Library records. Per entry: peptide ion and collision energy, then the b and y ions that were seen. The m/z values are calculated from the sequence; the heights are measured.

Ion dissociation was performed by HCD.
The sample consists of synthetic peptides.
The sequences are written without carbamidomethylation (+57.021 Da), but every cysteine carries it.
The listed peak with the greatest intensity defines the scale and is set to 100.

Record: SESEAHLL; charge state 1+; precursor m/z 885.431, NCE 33
217.082, 13 b2 | 245.186, 4 y2 | 304.114, 6 b3 | 382.245, 47 y3 | 433.157, 8 b4 | 453.282, 10 y4 | 504.194, 16 b5 | 641.253, 100 b6 | 669.357, 6 y6 | 754.337, 46 b7

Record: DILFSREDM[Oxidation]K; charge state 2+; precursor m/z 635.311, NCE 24
147.113, 10 y1 | 229.118, 44 b2 | 294.148, 100 y2 | 342.202, 28 b3 | 409.175, 7 y3 | 464.713, 15 y7(2+) | 489.271, 11 b4 | 521.255, 67 y8(2+) | 538.218, 2 y4 | 562.258, 2 b9(2+)
577.797, 43 y9(2+) | 694.319, 4 y5 | 732.404, 2 b6 | 781.351, 20 y6 | 861.446, 7 b7 | 928.419, 32 y7 | 976.473, 75 b8 | 1041.503, 20 y8 | 1123.509, 10 b9

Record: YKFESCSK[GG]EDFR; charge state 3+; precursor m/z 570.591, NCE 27
175.119, 9 y1 | 292.166, 38 b2 | 322.187, 100 y2 | 404.701, 12 y5(2+) | 408.173, 2 b6(2+) | 437.214, 26 y3 | 439.234, 13 b3 | 448.217, 14 y6(2+) | 528.232, 13 y7(2+) | 566.257, 66 y4
568.277, 11 b4 | 571.748, 43 y8(2+) | 572.758, 13 b8(2+) | 636.270, 11 y9(2+) | 637.280, 7 b9(2+) | 655.309, 7 b5 | 694.793, 18 b10(2+) | 709.804, 95 y10(2+) | 773.851, 33 y11(2+) | 808.395, 18 y5
815.339, 8 b6 | 895.427, 26 y6 | 902.371, 7 b7 | 1055.458, 5 y7 | 1142.490, 17 y8 | 1144.509, 2 b8 | 1271.532, 1 y9

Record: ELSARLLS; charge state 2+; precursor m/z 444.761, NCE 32
106.050, 15 y1 | 219.134, 8 y2 | 243.134, 4 b2 | 488.319, 8 y4 | 557.304, 4 b5 | 559.356, 17 y5 | 646.388, 100 y6 | 670.388, 4 b6 | 759.472, 4 y7 | 783.472, 1 b7

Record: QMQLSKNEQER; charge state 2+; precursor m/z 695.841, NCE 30
175.119, 16 y1 | 260.106, 20 b2 | 388.165, 28 b3 | 432.220, 12 y3 | 445.720, 4 y7(2+) | 501.249, 4 b4 | 502.262, 12 y8(2+) | 561.263, 8 y4 | 566.291, 24 y9(2+) | 631.812, 28 y10(2+)
675.306, 44 y5 | 803.401, 32 y6 | 890.433, 100 y7 | 1003.517, 60 y8 | 1131.575, 48 y9

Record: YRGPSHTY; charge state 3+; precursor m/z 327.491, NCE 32
160.589, 3 b2(2+) | 182.081, 54 y1 | 189.100, 3 b3(2+) | 283.129, 28 y2 | 302.640, 9 y5(2+) | 320.172, 66 b2 | 349.672, 7 b6(2+) | 377.193, 100 b3 | 400.196, 41 b7(2+) | 409.201, 7 y7(2+)
420.188, 12 y3 | 507.220, 12 y4 | 561.278, 43 b5 | 661.294, 3 y6 | 698.337, 3 b6

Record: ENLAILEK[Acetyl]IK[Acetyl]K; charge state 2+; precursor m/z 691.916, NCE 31
147.113, 12 y1 | 244.093, 61 b2 | 317.218, 37 y2 | 357.177, 43 b3 | 421.771, 3 y6(2+) | 428.214, 28 b4 | 430.302, 18 y3 | 478.313, 2 y7(2+) | 541.298, 9 b5 | 600.408, 26 y4
654.382, 2 b6 | 729.451, 42 y5 | 842.535, 100 y6 | 953.530, 2 b8 | 955.619, 66 y7 | 1026.656, 49 y8 | 1139.740, 11 y9

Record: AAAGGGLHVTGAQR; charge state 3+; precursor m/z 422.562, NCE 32
143.081, 60 b2 | 175.119, 15 y1 | 214.119, 5 b3 | 303.178, 3 y2 | 374.215, 3 y3 | 384.709, 55 y7(2+) | 431.236, 24 y4 | 441.251, 6 y8(2+) | 469.762, 7 y9(2+) | 498.267, 18 b7
526.783, 67 y11(2+) | 532.284, 100 y5 | 562.302, 76 y12(2+) | 597.821, 10 y13(2+) | 631.352, 87 y6 | 768.411, 59 y7 | 881.495, 3 y8 | 995.538, 2 y10 | 1052.560, 3 y11

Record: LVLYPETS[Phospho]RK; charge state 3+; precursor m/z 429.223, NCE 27
147.113, 7 y1 | 213.160, 65 b2 | 303.214, 4 y2 | 326.244, 4 b3 | 399.181, 100 y6(2+) | 470.212, 1 y3 | 480.713, 19 y7(2+) | 537.255, 10 y8(2+) | 586.789, 3 y9(2+) | 797.355, 46 y6
960.419, 4 y7

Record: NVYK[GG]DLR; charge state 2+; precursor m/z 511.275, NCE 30
175.119, 7 y1 | 214.119, 21 b2 | 288.203, 33 y2 | 377.182, 4 b3 | 403.230, 11 y3 | 404.719, 20 y5(2+) | 454.253, 13 y6(2+) | 645.368, 25 y4 | 734.347, 2 b5 | 808.431, 100 y5
907.500, 5 y6

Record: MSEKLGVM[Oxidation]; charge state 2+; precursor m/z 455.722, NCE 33
166.053, 82 y1 | 219.080, 15 b2 | 265.122, 15 y2 | 322.143, 10 y3 | 435.227, 34 y4 | 476.217, 3 b4 | 563.322, 36 y5 | 646.323, 8 b6 | 692.365, 33 y6 | 745.391, 6 b7
779.397, 100 y7

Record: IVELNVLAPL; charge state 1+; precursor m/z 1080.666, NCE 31
213.160, 37 b2 | 229.155, 26 y2 | 300.192, 7 y3 | 342.202, 75 b3 | 455.286, 30 b4 | 569.329, 94 b5 | 668.398, 100 b6 | 781.482, 15 b7 | 852.519, 20 b8